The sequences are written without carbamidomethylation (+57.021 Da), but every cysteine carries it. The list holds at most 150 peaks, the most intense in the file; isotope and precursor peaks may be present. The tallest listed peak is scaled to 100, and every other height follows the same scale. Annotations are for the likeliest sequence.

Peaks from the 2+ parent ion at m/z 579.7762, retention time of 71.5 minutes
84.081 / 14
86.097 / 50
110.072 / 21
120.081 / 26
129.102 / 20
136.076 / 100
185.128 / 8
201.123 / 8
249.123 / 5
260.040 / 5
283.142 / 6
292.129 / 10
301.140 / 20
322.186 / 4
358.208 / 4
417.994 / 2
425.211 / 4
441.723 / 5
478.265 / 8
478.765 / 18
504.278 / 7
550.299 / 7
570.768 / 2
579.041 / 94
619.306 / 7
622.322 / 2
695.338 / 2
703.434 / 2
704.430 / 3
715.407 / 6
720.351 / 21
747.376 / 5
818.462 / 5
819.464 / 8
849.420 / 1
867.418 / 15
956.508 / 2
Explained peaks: imm. Y 136.08 | imm. L/I 86.10 | imm. F 120.08 | y6 720.35 | y7 867.42 | b3 292.13 | int(SL) 201.12 | y5 619.31 | y4 504.28 | int(FT) 249.12 | y3-NH3 358.21 | y7-H2O++ 425.21 | precursor-H2O++ 570.77
Candidate: AGYFTDESLR
Match confidence: 90%
Precursor mass error: +2.2 ppm | Explained intensity: 49% | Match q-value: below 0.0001 | From protein: GYF domain-containing protein gyf-1 (gyf-1, Q09237) | Location: 486-495 | Protein's organism: Caenorhabditis elegans

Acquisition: The sample was prepared from Caenorhabditis elegans. Experimental condition: material: whole worms; extract: tryptic digest of worm lysate. Digestion of the proteins employed trypsin. The mass spectrometer used for acquisition was Q Exactive.